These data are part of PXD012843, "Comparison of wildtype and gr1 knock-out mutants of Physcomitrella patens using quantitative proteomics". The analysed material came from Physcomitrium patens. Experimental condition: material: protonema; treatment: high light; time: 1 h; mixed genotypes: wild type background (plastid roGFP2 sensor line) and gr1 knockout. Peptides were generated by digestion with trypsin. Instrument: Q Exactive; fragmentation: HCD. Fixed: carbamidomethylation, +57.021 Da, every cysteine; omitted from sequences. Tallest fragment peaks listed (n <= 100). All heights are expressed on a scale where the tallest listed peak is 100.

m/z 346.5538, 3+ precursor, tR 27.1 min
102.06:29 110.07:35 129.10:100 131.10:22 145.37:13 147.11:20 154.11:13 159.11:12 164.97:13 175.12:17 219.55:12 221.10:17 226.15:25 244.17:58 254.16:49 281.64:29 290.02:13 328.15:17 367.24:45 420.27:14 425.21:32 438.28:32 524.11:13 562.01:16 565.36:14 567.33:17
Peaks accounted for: 129.10 y1-H2O, 244.17 y2, 254.16 b2, 367.24 b3, 438.28 b4, 102.06 imm E, 226.15 y2-H2O, 147.11 y1, 175.12 b3-H2O^2+, 567.33 b5, 420.27 b4-H2O
Proposed peptide: RPLAEVKPK [almost certain]
Mods: none
Formula: C47H84N14O12
Calculated monoisotopic mass: 1036.6393 Da
Precursor error: +0.2 ppm
Share of listed intensity explained: 60%
Bond coverage: 6 of 8
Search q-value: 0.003
From protein: Peptidase M50 domain-containing protein (LOC112276841, A0A2K1IGR6)
Protein's organism: Physcomitrium patens
Measured neutral mass: 1036.640 Da